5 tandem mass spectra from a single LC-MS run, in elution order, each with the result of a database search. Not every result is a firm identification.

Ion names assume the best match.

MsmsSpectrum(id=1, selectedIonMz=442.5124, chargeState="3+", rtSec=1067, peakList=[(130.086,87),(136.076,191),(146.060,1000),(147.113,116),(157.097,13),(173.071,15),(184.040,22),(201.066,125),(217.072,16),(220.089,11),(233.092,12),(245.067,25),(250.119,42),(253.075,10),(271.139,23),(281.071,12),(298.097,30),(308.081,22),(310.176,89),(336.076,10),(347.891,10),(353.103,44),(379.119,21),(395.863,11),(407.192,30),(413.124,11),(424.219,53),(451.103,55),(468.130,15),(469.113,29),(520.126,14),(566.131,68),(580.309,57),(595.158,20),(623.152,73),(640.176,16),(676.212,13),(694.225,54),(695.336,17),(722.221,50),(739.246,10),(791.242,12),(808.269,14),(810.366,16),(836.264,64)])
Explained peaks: none made
Proposed sequence: none found

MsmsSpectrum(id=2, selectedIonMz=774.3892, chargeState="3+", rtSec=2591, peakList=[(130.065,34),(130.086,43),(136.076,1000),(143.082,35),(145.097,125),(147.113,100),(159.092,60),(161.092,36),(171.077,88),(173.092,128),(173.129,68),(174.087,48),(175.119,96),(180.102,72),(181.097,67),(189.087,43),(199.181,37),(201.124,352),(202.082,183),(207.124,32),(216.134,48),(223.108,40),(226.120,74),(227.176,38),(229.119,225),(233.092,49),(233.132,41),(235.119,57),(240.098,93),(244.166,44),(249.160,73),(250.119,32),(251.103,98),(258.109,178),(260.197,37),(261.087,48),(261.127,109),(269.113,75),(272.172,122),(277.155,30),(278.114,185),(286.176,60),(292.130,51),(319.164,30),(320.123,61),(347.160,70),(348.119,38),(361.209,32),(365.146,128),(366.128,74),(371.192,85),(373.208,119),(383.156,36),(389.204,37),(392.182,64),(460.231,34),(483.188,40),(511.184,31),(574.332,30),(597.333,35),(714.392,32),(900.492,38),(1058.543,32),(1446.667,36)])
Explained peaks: none made
Proposed sequence: unknown

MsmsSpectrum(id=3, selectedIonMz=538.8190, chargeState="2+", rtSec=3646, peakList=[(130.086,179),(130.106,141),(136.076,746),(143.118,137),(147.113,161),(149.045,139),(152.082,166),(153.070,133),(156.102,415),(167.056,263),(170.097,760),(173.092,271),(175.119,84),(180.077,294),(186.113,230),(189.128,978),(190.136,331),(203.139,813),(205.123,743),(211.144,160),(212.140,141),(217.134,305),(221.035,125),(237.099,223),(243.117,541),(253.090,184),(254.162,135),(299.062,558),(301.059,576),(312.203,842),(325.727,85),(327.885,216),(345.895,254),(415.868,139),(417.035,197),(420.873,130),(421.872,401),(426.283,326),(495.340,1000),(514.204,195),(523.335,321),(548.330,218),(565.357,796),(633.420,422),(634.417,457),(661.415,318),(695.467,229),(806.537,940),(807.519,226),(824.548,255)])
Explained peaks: none made
Proposed sequence: unknown

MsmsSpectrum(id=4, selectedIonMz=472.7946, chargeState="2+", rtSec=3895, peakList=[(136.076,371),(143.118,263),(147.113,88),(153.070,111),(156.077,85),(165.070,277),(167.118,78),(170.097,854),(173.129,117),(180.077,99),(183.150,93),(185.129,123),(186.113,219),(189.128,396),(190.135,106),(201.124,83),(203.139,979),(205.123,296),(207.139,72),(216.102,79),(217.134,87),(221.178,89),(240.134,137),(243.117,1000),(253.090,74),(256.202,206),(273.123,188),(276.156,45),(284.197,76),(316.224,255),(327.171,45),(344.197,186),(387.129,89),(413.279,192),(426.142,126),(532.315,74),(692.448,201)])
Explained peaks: none made
Proposed sequence: unknown

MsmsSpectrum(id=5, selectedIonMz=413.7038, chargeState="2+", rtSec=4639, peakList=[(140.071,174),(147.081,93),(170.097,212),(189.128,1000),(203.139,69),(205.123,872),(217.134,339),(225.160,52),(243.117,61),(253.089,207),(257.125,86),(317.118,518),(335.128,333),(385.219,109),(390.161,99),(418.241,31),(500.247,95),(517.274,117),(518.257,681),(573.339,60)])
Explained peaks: none made
Proposed sequence: unidentified

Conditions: Species: Equus caballus. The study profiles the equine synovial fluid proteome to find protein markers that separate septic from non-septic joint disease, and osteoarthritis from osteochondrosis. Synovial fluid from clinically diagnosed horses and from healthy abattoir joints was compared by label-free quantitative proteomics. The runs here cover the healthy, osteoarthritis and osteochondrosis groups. Conditions of this sample: material: synovial fluid; health: osteochondrosis; extract: ProteoMiner low-abundance protein enrichment, on-bead tryptic digest. For digestion, trypsin was used. Instrument = Q Exactive.